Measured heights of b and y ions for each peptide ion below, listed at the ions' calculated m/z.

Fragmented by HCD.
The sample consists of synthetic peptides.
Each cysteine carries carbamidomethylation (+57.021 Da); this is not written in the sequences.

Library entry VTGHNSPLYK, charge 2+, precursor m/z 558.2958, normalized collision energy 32
(147.113, 36) [y1],
(201.123, 13) [b2],
(310.176, 39) [y2],
(347.169, 4) [b7(2+)],
(395.204, 10) [b4],
(403.711, 2) [b8(2+)],
(423.260, 3) [y3],
(429.727, 55) [y7(2+)],
(458.238, 71) [y8(2+)],
(485.243, 2) [b9(2+)],
(508.762, 100) [y9(2+)],
(520.313, 20) [y4],
(596.279, 15) [b6],
(607.345, 16) [y5],
(693.331, 4) [b7],
(721.388, 40) [y6],
(806.416, 27) [b8],
(858.447, 8) [y7],
(915.468, 37) [y8],
(969.479, 9) [b9],
(1016.516, 10) [y9]

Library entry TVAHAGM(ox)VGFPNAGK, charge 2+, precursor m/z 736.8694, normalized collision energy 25
(147.113, 6) [y1],
(201.123, 10) [b2],
(204.134, 17) [y2],
(272.160, 4) [b3],
(275.171, 10) [y3],
(389.214, 3) [y4],
(409.219, 30) [b4],
(480.257, 41) [b5],
(486.267, 63) [y5],
(537.278, 5) [b6],
(601.293, 97) [y12(2+)],
(633.336, 8) [y6],
(635.306, 6) [b13(2+)],
(636.811, 100) [y13(2+)],
(663.817, 3) [b14(2+)],
(684.313, 9) [b7],
(686.346, 5) [y14(2+)],
(690.357, 26) [y7],
(783.382, 17) [b8],
(789.425, 11) [y8],
(840.403, 9) [b9],
(936.461, 4) [y9],
(987.472, 55) [b10],
(993.482, 48) [y10],
(1064.519, 41) [y11],
(1198.567, 6) [b12],
(1201.578, 5) [y12],
(1269.604, 15) [b13],
(1272.615, 10) [y13],
(1326.626, 7) [b14]

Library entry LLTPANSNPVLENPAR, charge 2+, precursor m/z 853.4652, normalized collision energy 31
(175.119, 8) [y1],
(227.175, 39) [b2],
(328.223, 9) [b3],
(343.209, 16) [y3],
(448.253, 4) [y8(2+)],
(457.252, 26) [y4],
(586.294, 18) [y5],
(689.857, 36) [y13(2+)],
(699.378, 20) [y6],
(740.381, 12) [y14(2+)],
(798.447, 7) [y7],
(895.500, 100) [y8],
(1009.543, 20) [y9],
(1096.575, 20) [y10],
(1210.617, 19) [y11],
(1281.655, 12) [y12],
(1378.707, 40) [y13],
(1479.755, 5) [y14]

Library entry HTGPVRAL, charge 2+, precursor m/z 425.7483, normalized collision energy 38
(132.102, 4) [y1],
(203.139, 3) [y2],
(239.114, 32) [b2],
(278.184, 3) [y5(2+)],
(296.135, 3) [b3],
(324.682, 3) [b6(2+)],
(359.240, 7) [y3],
(360.201, 12) [b7(2+)],
(458.309, 5) [y4],
(492.257, 2) [b5],
(555.361, 22) [y5],
(612.383, 97) [y6],
(713.430, 100) [y7]

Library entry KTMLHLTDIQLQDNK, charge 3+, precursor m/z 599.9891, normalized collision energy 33
(147.113, 80) [y1],
(261.156, 93) [y2],
(306.170, 43) [b5(2+)],
(362.712, 9) [b6(2+)],
(376.183, 63) [y3],
(413.236, 11) [b7(2+)],
(470.750, 100) [b8(2+)],
(474.274, 11) [b4],
(504.241, 54) [y4],
(527.292, 13) [b9(2+)],
(591.321, 65) [b10(2+)],
(594.317, 43) [y10(2+)],
(611.333, 74) [b5],
(617.325, 85) [y5],
(662.846, 37) [y11(2+)],
(745.384, 72) [y6],
(784.909, 13) [y13(2+)],
(835.433, 65) [y14(2+)],
(858.468, 33) [y7],
(940.492, 54) [b8],
(973.495, 52) [y8],
(1053.576, 39) [b9],
(1074.543, 72) [y9],
(1181.635, 11) [b10],
(1187.627, 35) [y10]

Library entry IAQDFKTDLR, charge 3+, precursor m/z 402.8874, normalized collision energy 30
(175.119, 42) [y1],
(185.128, 7) [b2],
(288.203, 100) [y2],
(316.690, 5) [y5(2+)],
(390.224, 13) [y6(2+)],
(428.214, 2) [b4],
(447.738, 8) [y7(2+)],
(504.278, 35) [y4],
(511.767, 7) [y8(2+)],
(547.285, 41) [y9(2+)],
(632.373, 16) [y5],
(779.441, 14) [y6],
(894.468, 24) [y7]

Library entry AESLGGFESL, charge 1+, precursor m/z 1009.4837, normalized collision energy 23
(201.087, 4) [b2],
(219.134, 3) [y2],
(288.119, 4) [b3],
(348.177, 5) [y3],
(401.203, 3) [b4],
(458.225, 5) [b5],
(495.245, 9) [y4],
(515.246, 17) [b6],
(552.266, 15) [y5],
(609.288, 52) [y6],
(662.314, 57) [b7],
(722.372, 34) [y7],
(791.357, 100) [b8],
(809.404, 57) [y8],
(878.389, 70) [b9],
(938.447, 2) [y9]

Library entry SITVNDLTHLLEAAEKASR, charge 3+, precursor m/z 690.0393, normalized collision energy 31
(175.119, 3) [y1],
(201.123, 42) [b2],
(262.151, 2) [y2],
(302.171, 20) [b3],
(333.188, 5) [y3],
(366.704, 5) [y7(2+)],
(401.239, 1) [b4],
(431.225, 2) [y8(2+)],
(461.283, 7) [y4],
(544.309, 2) [y10(2+)],
(590.326, 9) [y5],
(604.338, 1) [b11(2+)],
(612.838, 10) [y11(2+)],
(661.363, 8) [y6],
(663.362, 13) [y12(2+)],
(719.904, 12) [y13(2+)],
(732.400, 11) [y7],
(777.418, 14) [y14(2+)],
(834.439, 68) [y15(2+)],
(861.442, 14) [y8],
(883.973, 35) [y16(2+)],
(934.497, 100) [y17(2+)],
(974.527, 16) [y9],
(1087.611, 8) [y10],
(1224.670, 5) [y11],
(1325.717, 4) [y12]